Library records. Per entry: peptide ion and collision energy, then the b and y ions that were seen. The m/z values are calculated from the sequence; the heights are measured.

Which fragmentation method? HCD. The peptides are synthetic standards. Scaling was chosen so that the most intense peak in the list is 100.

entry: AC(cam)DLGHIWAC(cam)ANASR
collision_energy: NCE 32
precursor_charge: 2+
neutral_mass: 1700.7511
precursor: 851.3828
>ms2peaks
175.119, int 18 y1
232.075, int 5 b2
262.151, int 6 y2
333.188, int 6 y3
347.102, int 24 b3
447.231, int 8 y4
460.186, int 4 b4
517.208, int 3 b5
518.268, int 8 y5
593.283, int 12 y10^2+
621.793, int 5 y11^2+
654.266, int 46 b6
678.299, int 25 y6
735.849, int 4 y13^2+
749.336, int 34 y7
767.350, int 27 b7
815.864, int 5 y14^2+
935.415, int 100 y8
953.430, int 6 b8
1024.467, int 6 b9
1048.499, int 57 y9
1184.498, int 5 b10
1185.558, int 15 y10
1242.580, int 24 y11
1470.691, int 5 y13
//

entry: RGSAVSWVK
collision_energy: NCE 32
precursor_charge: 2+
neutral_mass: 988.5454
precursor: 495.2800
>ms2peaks
147.113, int 64 y1
236.137, int 1 b5^2+
246.181, int 27 y2
279.653, int 2 b6^2+
372.199, int 4 b4
372.693, int 4 b7^2+
422.227, int 1 b8^2+
432.261, int 5 y3
471.267, int 22 b5
519.293, int 5 y4
558.299, int 66 b6
618.361, int 1 y5
744.379, int 100 b7
833.452, int 3 y8
843.447, int 43 b8
//

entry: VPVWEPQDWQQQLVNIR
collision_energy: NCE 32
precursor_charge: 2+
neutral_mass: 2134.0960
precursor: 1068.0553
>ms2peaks
175.119, int 12 y1
197.128, int 66 b2
288.203, int 7 y2
296.197, int 31 b3
402.246, int 29 y3
482.276, int 23 b4
501.314, int 16 y4
611.319, int 40 b5
614.398, int 15 y5
708.372, int 1 b6
742.457, int 12 y6
762.900, int 34 y12^2+
827.421, int 1 y13^2+
836.430, int 1 b7
870.516, int 16 y7
920.460, int 1 y14^2+
951.457, int 2 b8
998.574, int 15 y8
1018.521, int 3 y16^2+
1137.536, int 1 b9
1184.653, int 27 y9
1265.595, int 1 b10
1299.680, int 13 y10
1393.654, int 1 b11
1427.739, int 5 y11
1524.792, int 100 y12
1634.796, int 1 b13
1653.834, int 16 y13
1839.914, int 8 y14
1938.982, int 3 y15
//

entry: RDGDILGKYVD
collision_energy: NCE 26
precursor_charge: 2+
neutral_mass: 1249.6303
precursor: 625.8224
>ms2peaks
233.113, int 9 y2
272.135, int 4 b2
396.177, int 9 y3
428.238, int 6 b8^2+
444.184, int 14 b4
509.769, int 92 b9^2+
524.271, int 4 y4
557.268, int 14 b5
559.304, int 100 b10^2+
581.293, int 9 y5
670.352, int 45 b6
694.377, int 3 y6
727.373, int 28 b7
807.461, int 5 y7
855.468, int 58 b8
979.509, int 2 y9
1018.532, int 7 b9
//

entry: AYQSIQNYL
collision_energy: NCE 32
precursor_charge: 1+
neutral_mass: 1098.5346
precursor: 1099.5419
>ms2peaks
235.108, int 45 b2
295.165, int 23 y2
363.166, int 83 b3
409.208, int 7 y3
450.198, int 100 b4
537.267, int 14 y4
563.282, int 24 b5
650.351, int 3 y5
691.341, int 14 b6
805.384, int 10 b7
865.441, int 3 y7
968.447, int 20 b8
//

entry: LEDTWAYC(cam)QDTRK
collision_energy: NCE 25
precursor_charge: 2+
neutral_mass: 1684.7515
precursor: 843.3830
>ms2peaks
243.134, int 18 b2
303.214, int 7 y2
358.161, int 17 b3
404.262, int 23 y3
459.209, int 21 b4
519.289, int 7 y4
614.282, int 18 y9^2+
645.288, int 10 b5
647.347, int 10 y5
664.806, int 63 y10^2+
716.325, int 11 b6
722.320, int 64 y11^2+
786.841, int 18 y12^2+
807.378, int 55 y6
970.441, int 75 y7
1041.478, int 100 y8
1227.557, int 33 y9
1328.605, int 6 y10
1443.632, int 16 y11
1539.653, int 7 b12
//

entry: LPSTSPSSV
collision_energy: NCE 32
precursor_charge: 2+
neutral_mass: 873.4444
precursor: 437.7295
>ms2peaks
118.086, int 100 y1
205.118, int 63 y2
211.144, int 20 b2
298.176, int 6 b3
389.203, int 8 y4
399.224, int 9 b4
486.256, int 37 b5
670.341, int 15 b7
//

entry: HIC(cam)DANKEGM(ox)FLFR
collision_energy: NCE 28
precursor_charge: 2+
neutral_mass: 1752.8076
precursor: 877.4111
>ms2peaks
175.119, int 18 y1
251.150, int 100 b2
411.181, int 16 b3
526.208, int 22 b4
597.245, int 13 b5
752.340, int 54 y12^2+
786.397, int 26 y6
808.882, int 62 y13^2+
839.383, int 19 b7
915.439, int 22 y7
1043.534, int 16 y8
1228.614, int 31 y10
1343.641, int 19 y11
1503.672, int 87 y12
//

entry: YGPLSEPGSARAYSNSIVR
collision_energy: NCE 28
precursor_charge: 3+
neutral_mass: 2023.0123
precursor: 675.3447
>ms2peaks
175.119, int 2 y1
221.092, int 4 b2
318.145, int 6 b3
431.229, int 2 b4
518.261, int 1 b5
612.328, int 1 y11^2+
640.839, int 2 y12^2+
647.304, int 2 b6
689.365, int 74 y13^2+
753.887, int 26 y14^2+
797.403, int 100 y15^2+
838.442, int 1 y7
853.945, int 23 y16^2+
902.471, int 17 y17^2+
909.479, int 1 y8
930.982, int 16 y18^2+
//

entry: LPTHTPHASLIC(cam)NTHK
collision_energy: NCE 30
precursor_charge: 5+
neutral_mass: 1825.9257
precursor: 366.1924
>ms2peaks
147.113, int 34 y1
167.092, int 5 y4^3+
225.129, int 2 b4^2+
284.172, int 52 y2
330.150, int 9 y5^2+
385.219, int 30 y3
386.692, int 9 y6^2+
390.221, int 5 b11^3+
428.227, int 4 b8^2+
443.234, int 7 y7^2+
471.743, int 36 b9^2+
499.262, int 35 y4
522.269, int 35 y9^2+
590.798, int 12 y10^2+
659.293, int 100 y5
772.377, int 36 y6
772.388, int 36 b14^2+
885.461, int 9 y7
942.479, int 4 b9
972.493, int 9 y8
1043.530, int 4 y9
//